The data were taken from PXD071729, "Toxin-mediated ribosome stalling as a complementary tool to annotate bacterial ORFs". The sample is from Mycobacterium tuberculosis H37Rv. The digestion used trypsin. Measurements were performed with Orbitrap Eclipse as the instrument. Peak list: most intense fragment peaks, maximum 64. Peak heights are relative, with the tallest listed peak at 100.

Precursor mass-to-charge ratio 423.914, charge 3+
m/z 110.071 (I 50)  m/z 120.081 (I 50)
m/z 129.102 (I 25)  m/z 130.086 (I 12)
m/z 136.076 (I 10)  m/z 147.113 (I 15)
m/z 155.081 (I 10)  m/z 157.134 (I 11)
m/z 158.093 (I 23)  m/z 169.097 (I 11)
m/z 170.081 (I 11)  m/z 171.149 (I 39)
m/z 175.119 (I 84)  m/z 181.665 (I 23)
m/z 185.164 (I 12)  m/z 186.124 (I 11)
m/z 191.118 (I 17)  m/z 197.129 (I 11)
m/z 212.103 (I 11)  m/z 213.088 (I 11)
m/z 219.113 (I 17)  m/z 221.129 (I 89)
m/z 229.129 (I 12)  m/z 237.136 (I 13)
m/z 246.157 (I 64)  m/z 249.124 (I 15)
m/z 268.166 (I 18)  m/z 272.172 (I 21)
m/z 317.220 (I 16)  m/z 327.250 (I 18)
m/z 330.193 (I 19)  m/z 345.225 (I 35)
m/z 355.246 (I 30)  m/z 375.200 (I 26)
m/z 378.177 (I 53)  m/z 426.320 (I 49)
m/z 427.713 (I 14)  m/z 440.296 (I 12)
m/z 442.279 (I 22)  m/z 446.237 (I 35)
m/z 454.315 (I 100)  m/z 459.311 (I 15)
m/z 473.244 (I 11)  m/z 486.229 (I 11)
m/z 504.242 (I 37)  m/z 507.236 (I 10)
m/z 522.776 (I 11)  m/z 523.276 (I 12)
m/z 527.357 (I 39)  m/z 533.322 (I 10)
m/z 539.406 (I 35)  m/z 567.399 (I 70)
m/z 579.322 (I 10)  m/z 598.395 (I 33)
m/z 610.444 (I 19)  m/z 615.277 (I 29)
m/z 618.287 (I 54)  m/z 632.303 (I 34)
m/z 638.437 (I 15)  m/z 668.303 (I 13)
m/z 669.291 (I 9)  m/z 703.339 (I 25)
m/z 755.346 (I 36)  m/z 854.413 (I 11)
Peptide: RVVVLAQEEAR, probability 99%
Calculated mass: 1268.7201 Da
Matched intensity: 44%
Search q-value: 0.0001
Protein's organism: Mycobacterium tuberculosis
Precursor neutral mass: 1268.720 Da
Stretches of unproven order: R1-V3
Annotated peaks: 120.081: b2-NH3^2+ | 158.093: y1-NH3 | 175.119: y1 | 229.129: y2-NH3 | 246.157: y2 | 327.250: a3 | 355.246: b3 | 375.200: y3 | 426.320: a4 | 454.315: b4 | 486.229: y4-H2O | 504.242: y4 | 539.406: a5 | 567.399: b5 | 610.444: a6 | 615.277: y5-NH3 | 632.303: y5 | 638.437: b6 | 703.339: y6